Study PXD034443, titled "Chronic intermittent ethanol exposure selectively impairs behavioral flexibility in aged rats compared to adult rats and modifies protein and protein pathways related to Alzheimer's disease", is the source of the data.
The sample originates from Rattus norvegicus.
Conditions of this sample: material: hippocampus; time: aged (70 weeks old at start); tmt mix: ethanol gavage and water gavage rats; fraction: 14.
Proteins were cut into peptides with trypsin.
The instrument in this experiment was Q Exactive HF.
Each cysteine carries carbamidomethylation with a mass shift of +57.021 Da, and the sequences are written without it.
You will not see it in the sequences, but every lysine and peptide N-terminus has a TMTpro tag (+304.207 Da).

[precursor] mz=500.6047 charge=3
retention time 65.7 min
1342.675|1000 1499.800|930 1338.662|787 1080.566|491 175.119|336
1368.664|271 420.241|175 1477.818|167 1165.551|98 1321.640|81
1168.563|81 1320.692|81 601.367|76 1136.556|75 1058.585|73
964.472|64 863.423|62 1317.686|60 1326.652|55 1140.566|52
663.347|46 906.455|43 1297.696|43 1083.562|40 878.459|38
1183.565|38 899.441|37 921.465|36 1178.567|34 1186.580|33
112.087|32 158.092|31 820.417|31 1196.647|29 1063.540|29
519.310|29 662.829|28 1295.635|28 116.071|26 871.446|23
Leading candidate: DVTGAEALLER plus a sodium ion in place of a proton (+21.982 Da), site not determined
Probability correct: 0.90
Lower-ranked matches: n/a
Peak annotations:
- 175.119: y1
- 601.367: y5
- 1080.566: y10
- 420.241: b1
- 519.310: b2
- 899.441: b6
- 1083.562: b8
- 1196.647: b9
- 158.092: y1-NH3
- 863.423: y8-NH3
- 964.472: y9-NH3
- 1063.540: y10-NH3
- 871.446: a6
- 1499.800: parent
- 112.087: imm(R-NH3)